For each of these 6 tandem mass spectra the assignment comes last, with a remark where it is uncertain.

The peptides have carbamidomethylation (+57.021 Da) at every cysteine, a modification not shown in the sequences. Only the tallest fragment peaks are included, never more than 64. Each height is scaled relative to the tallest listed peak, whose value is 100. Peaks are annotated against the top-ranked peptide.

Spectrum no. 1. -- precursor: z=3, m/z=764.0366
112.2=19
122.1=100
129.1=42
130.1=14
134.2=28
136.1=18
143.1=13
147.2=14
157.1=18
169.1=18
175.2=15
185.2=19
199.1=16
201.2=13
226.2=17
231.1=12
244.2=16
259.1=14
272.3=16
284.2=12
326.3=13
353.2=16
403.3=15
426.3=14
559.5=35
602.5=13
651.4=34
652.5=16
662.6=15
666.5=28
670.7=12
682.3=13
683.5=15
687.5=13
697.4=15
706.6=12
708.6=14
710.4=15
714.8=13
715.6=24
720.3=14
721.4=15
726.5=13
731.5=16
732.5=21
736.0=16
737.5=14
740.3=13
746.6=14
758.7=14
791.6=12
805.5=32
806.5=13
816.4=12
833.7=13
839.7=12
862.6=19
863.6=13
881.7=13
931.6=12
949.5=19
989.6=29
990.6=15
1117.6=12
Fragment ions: 175.2 is y1, 272.3 is y2, 426.3 is y4, 651.4 is y7, 326.3 is y7^2, 805.5 is y9, 403.3 is y9^2, 862.6 is y10, 949.5 is y11, 1117.6 is y13, 559.5 is y13^2, 244.2 is b2, 989.6 is b9, 226.2 is b2-H2O, 157.1 is b3-H3PO4^2 or y1-H2O, 931.6 is y11-H2O or y21-H2O^2, 731.5 is precursor-H3PO4^3, 652.5 is y7 isotope, 806.5 is y9 isotope, 863.6 is y10 isotope, 990.6 is b9 isotope
Possible identities:
1. SRS(+79.97)PSPSPLPSPASGPGPGAPGPR (0.35)
2. SRSPS(+79.97)PSPLPSPASGPGPGAPGPR (0.20)
3. SRSPSPS(+79.97)PLPSPASGPGPGAPGPR (0.20)
4. SRSPSPSPLPS(+79.97)PASGPGPGAPGPR (0.15)
Same sequence; the site is what is uncertain.

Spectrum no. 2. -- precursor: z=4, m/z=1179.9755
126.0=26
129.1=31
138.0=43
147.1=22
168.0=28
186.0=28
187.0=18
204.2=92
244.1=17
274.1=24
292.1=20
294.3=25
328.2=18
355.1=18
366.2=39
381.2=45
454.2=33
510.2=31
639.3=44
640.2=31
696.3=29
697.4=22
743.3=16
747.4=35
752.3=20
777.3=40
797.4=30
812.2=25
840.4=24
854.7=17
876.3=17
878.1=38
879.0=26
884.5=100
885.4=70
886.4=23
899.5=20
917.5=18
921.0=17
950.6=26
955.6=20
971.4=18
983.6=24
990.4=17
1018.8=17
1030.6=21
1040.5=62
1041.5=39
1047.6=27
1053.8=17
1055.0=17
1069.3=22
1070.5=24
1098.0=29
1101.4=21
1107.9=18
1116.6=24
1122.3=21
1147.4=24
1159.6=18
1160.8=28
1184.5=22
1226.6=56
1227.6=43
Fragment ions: 147.1 is y1, 294.3 is y2, 381.2 is y3, 510.2 is y4, 696.3 is y5, 797.4 is y6, 884.5 is y7, 983.6 is y8, 1040.5 is y9, 1226.6 is y11, 777.3 is y14^2, 244.1 is b2, 747.4 is b7, 917.5 is b9, 1030.6 is b10, 1101.4 is b11, 878.1 is b17^2, 1047.6 is b21^2, 129.1 is y1-H2O, 840.4 is y16-H3PO4^2, 355.1 is b3-H2O, 885.4 is y7 isotope, 1041.5 is y9 isotope, 1227.6 is y11 isotope
Possible identities:
1. DKETGTDGILAGSQEHDPGQGS(+79.97)SS(+79.97)PEQAGS(+79.97)PTEGEGVSTWESFK (0.70)
2. DKETGTDGILAGSQEHDPGQGS(+79.97)S(+79.97)SPEQAGS(+79.97)PTEGEGVSTWESFK (0.15)
3. DKETGTDGILAGS(+79.97)QEHDPGQGSSS(+79.97)PEQAGS(+79.97)PTEGEGVSTWESFK (0.05)
Same sequence; the site is what is uncertain.

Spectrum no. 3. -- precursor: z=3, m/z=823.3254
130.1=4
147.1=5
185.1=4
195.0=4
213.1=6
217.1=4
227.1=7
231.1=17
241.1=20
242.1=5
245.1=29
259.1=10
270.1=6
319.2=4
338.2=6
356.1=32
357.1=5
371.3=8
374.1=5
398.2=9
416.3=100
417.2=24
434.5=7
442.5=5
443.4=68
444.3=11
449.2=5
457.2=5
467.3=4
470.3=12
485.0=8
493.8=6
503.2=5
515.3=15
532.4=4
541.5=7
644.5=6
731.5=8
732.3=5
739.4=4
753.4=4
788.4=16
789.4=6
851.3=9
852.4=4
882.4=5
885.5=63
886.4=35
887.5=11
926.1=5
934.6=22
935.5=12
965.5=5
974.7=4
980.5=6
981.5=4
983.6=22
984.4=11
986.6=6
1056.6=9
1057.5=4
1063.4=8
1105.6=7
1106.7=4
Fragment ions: 147.1 is y1, 319.2 is y3, 416.3 is y4, 515.3 is y5, 731.5 is y7, 788.4 is y8, 885.5 is y9, 443.4 is y9^2, 986.6 is y10, 493.8 is y10^2, 983.6 is y18^2, 1105.6 is y20^2, 259.1 is b2, 374.1 is b3, 503.2 is b4, 245.1 is y2-NH3, 398.2 is y4-H2O, 934.6 is y18-H3PO4^2, 1056.6 is y20-H3PO4^2, 241.1 is b2-H2O, 356.1 is b3-H2O, 231.1 is a2, 357.1 is b3-H2O isotope, 417.2 is y4 isotope, 732.3 is y7 isotope, 789.4 is y8 isotope, 886.4 is y9 isotope
Possible identities:
1. EEDEPEERS(+79.97)GDETPGSEVPGDK (0.95)

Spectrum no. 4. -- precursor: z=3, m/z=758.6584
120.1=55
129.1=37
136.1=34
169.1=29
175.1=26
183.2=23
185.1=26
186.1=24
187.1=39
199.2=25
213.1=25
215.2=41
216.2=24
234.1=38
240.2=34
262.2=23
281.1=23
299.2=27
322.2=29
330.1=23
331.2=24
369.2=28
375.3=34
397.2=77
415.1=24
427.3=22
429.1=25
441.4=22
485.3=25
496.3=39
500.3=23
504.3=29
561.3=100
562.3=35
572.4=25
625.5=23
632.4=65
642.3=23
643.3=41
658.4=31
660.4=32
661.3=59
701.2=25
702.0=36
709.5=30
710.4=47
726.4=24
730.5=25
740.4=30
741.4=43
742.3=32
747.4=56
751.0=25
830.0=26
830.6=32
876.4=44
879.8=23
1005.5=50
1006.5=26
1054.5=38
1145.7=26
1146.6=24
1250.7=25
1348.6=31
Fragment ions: 175.1 is y1, 262.2 is y2, 375.3 is y3, 504.3 is y4, 561.3 is y5, 281.1 is y5^2, 632.4 is y6, 747.4 is y7, 876.4 is y8, 1005.5 is y9, 215.2 is b2, 330.1 is b3, 730.5 is y7-NH3, 830.0 is y16-H3PO4^2, 500.3 is b5-H2O, 187.1 is a2, 726.4 is precursor-H3PO4^3, 562.3 is y5 isotope, 1006.5 is y9 isotope
Possible identities:
1. VDDSTGTVIS(+79.97)DVEEDAGELSR (0.40)
2. VDDS(+79.97)TGTVISDVEEDAGELSR (0.25)
3. VDDSTGT(+79.97)VISDVEEDAGELSR (0.20)
4. VDDST(+79.97)GTVISDVEEDAGELSR (0.10)
Same sequence; the site is what is uncertain.

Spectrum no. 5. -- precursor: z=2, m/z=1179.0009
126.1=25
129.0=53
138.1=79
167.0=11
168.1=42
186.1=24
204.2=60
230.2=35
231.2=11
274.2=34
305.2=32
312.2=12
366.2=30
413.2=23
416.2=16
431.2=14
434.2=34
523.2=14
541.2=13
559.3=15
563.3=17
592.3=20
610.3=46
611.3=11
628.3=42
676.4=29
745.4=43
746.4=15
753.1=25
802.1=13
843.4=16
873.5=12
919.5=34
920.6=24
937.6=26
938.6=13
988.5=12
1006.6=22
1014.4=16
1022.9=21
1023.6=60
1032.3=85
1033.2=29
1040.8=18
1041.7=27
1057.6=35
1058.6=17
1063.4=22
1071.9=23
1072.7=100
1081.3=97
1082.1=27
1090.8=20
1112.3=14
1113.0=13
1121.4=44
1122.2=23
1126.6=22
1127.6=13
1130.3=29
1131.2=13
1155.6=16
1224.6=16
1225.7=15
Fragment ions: 305.2 is y3, 434.2 is y4, 563.3 is y5, 676.4 is y6, 843.4 is y7, 1155.6 is y10, 1014.4 is y17^2, 431.2 is b4, 559.3 is b5, 129.0 is y1-H2O, 416.2 is y4-H2O, 745.4 is y7-H3PO4, 873.5 is y8-H3PO4, 1057.6 is y10-H3PO4, 1224.6 is y11-H3PO4, 312.2 is b3-H2O, 413.2 is b4-H2O, 541.2 is b5-H2O, 628.3 is b6-H3PO4, 919.5 is b8-NH3, 937.6 is b9-H3PO4, 1006.6 is b18-H3PO4^2, 1130.3 is precursor-H3PO4^2, 746.4 is y7-H3PO4 isotope, 920.6 is b8-NH3 isotope, 938.6 is b9-H3PO4 isotope, 1225.7 is y11-H3PO4 isotope
Possible identities:
1. EAETKS(+79.97)PLVS(+79.97)PSKS(+79.97)LEEGTK (0.90)
2. EAETKS(+79.97)PLVS(+79.97)PS(+79.97)KSLEEGTK (0.05)
Same sequence; the site is what is uncertain.

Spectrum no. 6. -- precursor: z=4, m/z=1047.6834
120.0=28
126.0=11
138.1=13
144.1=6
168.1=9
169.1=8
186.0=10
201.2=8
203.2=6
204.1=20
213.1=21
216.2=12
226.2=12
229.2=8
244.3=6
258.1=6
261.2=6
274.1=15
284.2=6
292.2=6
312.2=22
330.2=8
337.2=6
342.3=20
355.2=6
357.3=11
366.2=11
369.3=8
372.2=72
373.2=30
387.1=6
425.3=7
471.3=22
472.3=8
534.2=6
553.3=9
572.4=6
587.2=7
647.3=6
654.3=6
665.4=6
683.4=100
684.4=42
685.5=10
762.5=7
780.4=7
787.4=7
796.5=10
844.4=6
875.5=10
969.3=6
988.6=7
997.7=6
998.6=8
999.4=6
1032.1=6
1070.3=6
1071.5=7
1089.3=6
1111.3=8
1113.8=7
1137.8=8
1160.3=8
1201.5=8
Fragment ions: none
Possible identities: no peptide assigned

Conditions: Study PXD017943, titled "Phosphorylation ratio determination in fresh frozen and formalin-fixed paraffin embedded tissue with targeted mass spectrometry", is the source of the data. Taxonomy: Homo sapiens. Spectra were acquired on Orbitrap Fusion Lumos. Fragments were measured at unit resolution, so match them within 0.5 m/z.